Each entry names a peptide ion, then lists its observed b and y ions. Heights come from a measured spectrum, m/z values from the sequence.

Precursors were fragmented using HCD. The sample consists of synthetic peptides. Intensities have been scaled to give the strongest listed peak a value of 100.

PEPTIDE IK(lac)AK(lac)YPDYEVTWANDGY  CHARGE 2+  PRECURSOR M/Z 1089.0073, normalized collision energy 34
182.0812	33	y1
239.1026	23	y2
314.2074	100	b2
354.1296	25	y3
385.2445	85	b3
468.1725	16	y4
539.2096	23	y5
585.3607	66	b4
725.2889	10	y6
748.4240	53	b5
826.3366	4	y7
925.4050	4	y8
960.5037	17	b7
1123.5670	10	b8
1252.6096	15	b9

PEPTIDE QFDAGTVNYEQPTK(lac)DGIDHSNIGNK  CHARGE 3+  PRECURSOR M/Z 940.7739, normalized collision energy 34
147.1128	46	y1
261.1557	20	y2
276.1343	34	b2
318.1772	60	y3
391.1612	35	b3
632.3362	29	y6
769.3951	72	y7
784.3892	54	y14^2
884.4221	48	y8
1054.5276	70	y10
1169.5546	44	y11
1567.7711	100	y14

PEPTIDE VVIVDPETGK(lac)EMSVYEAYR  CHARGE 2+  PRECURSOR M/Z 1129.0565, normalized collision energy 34
175.1190	14	y1
199.1441	100	b2
312.2282	42	b3
338.1823	9	y2
409.2194	23	y3
526.3235	4	b5
538.2620	12	y4
701.3253	22	y5
800.3937	8	y6
866.3984	10	y14^2
887.4258	28	y7
1018.4662	34	y8
1147.5088	28	y9
1347.6249	9	y10
1404.6464	34	y11
1505.6941	35	y12
1634.7367	9	y13
1731.7894	90	y14
1846.8164	15	y15

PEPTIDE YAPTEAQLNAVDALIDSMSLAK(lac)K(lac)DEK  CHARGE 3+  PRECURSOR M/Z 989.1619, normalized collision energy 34
147.1128	15	y1
235.1077	10	b2
276.1554	18	y2
391.1823	33	y3
431.7295	2	y6^2
488.2715	2	y7^2
562.2507	12	b5
591.2985	71	y4
633.2878	16	b6
761.3464	20	b7
791.4146	71	y5
862.4517	96	y6
874.4305	21	b8
975.5357	38	y7
988.4734	53	b9
1059.5105	24	b10
1062.5677	100	y8
1158.5790	11	b11
1193.6083	31	y9
1273.6060	13	b12
1280.6403	36	y10
1344.6431	31	b13
1345.6652	16	b24^2
1395.6672	77	y11
1457.7271	12	b14
1508.7512	31	y12
1570.8112	3	b15
1621.8353	4	y13
1692.8724	3	y14
1807.8994	4	y15

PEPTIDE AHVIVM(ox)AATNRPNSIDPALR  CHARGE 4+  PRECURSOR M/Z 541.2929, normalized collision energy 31
175.1190	37	y1
209.1033	26	b2
228.6501	6	y4^2
286.1635	3	y5^2
288.2030	6	y2
308.1717	27	b3
334.1834	20	b6^2
342.7056	1	y6^2
369.7020	7	b7^2
380.2158	1	y10^3
421.2558	15	b4
443.2431	3	y8^2
456.2929	100	y4
499.2707	1	y14^3
520.3242	65	b5
569.8200	2	y10^2
571.3198	16	y5
626.8415	14	y11^2
639.3428	5	b12^2
667.3596	14	b6
677.3653	44	y12^2
684.4039	1	y6
712.8839	8	y13^2
738.3967	14	b7
748.4024	28	y14^2
771.4359	2	y7
809.4338	1	b8
853.9358	2	b16^2
871.4543	1	y16^2
885.4789	1	y8
910.4815	2	b9
982.5316	4	y9
1277.6783	1	b12

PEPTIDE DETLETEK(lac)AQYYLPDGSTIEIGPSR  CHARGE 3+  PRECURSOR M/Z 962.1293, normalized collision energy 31
175.1190	29	y1
245.0768	25	b2
262.1510	10	y2
346.1245	19	b3
416.2252	45	y4
459.2086	21	b4
480.2614	2	y9^2
529.3093	17	y5
545.2510	8	b9^2
566.2856	2	y11^2
588.2512	8	b5
614.8120	58	y12^2
658.3519	22	y6
671.3541	10	y13^2
690.8119	8	b11^2
818.3414	1	b7
872.4836	20	y8
877.4120	2	b14^2
1016.5371	42	y10
1018.4575	11	b8
1057.4761	3	b18^2
1089.4946	11	b9
1131.5641	9	y11
1213.5897	3	y21^2
1217.5532	4	b10
1228.6168	100	y12
1341.7009	8	y13
1380.6166	4	b11
1504.7642	4	y14
1543.6798	2	b12
1656.7639	4	b13

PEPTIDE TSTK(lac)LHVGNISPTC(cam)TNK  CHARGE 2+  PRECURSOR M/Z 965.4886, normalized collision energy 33
261.1557	51	y2
362.2034	63	y3
740.3937	100	b6
839.4622	90	b7
1010.5266	53	b9
1123.6106	57	b10
1210.6426	47	b11

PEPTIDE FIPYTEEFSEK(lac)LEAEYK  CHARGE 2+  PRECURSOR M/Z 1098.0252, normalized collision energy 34
147.1128	66	y1
261.1598	45	b2
310.1761	71	y2
510.2558	47	y4
639.2985	47	y5
752.3825	50	y6
952.4986	29	y7
1081.5411	36	y8
1168.5732	100	y9
1315.6416	77	y10
1444.6842	71	y11
1573.7268	41	y12
1674.7745	59	y13
1837.8378	19	y14
1934.8906	23	y15

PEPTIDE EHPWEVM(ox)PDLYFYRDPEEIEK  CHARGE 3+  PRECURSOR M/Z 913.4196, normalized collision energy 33
147.1128	35	y1
267.1088	100	b2
276.1554	24	y2
364.1616	8	b3
389.2395	13	y3
518.2820	13	y4
647.3246	6	y5
663.3223	5	y10^2
679.2834	8	b5
744.3774	53	y6
778.3519	9	b6
801.3959	8	y12^2
907.4358	13	y14^2
925.3873	7	b7
980.9535	6	y15^2
1015.5055	7	y8
1095.0090	7	y17^2
1178.5688	7	y9
1236.5751	19	y19^2
1325.6372	8	y10
1488.7006	9	y11
1601.7845	9	y12
1813.8643	32	y14

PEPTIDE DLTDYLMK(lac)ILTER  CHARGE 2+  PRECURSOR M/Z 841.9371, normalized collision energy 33
175.1190	18	y1
229.1183	33	b2
304.1616	6	y2
330.1660	9	b3
405.2092	24	y3
416.2504	1	y6^2
445.1929	1	b4
481.7706	2	y7^2
518.2933	30	y4
538.3126	2	y8^2
608.2562	3	b5
631.3774	32	y5
721.3403	1	b6
831.4935	51	y6
852.3808	1	b7
962.5339	85	y7
1052.4968	1	b8
1075.6180	100	y8
1238.6813	24	y9
1353.7083	53	y10
1454.7560	20	y11